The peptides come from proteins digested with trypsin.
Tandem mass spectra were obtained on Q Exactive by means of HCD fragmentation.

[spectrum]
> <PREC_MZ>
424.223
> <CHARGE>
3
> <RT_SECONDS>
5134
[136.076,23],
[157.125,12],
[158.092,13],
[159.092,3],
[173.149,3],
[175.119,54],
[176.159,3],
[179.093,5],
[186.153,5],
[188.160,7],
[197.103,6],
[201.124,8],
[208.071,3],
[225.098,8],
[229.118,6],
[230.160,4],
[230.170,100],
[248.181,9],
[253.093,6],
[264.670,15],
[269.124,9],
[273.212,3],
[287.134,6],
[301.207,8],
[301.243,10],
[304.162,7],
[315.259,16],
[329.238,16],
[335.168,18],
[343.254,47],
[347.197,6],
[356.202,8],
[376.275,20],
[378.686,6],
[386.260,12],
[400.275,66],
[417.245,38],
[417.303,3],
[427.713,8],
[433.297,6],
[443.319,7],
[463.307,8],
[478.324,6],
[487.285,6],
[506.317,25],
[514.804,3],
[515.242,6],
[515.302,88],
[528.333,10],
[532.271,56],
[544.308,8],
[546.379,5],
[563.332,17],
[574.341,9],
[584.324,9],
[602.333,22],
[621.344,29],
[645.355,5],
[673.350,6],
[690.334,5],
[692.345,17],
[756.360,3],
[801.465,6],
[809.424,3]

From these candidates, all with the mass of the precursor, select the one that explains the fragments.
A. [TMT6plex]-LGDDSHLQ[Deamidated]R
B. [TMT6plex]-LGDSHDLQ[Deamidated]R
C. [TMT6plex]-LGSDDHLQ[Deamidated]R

Best fit: B
Count the b and y ions that match: 9 for A, 12 for B and 8 for C.

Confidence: 99%
Fragment annotation:
| m/z | ion |
|---|---|
| 175.119 | y1 |
| 304.162 | y2 |
| 417.245 | y3 |
| 532.271 | y4 |
| 335.168 | y5^2 |
| 756.360 | y6 |
| 378.686 | y6^2 |
| 343.254 | b1 |
| 400.275 | b2 |
| 515.302 | b3 |
| 602.333 | b4 |
| 427.713 | b6^2 |
| 158.092 | y1-17 |
| 287.134 | y2-17 |
| 515.242 | y4-17 |
| 584.324 | b4-18 |
| 315.259 | a1 |
| 574.341 | a4 |
| 197.103 | SH-28 internal |
| 201.124 | DL-28 internal |
| 225.098 | SH internal |
| 229.118 | DL internal |
| 253.093 | HD internal |
| 230.170 | intact tag |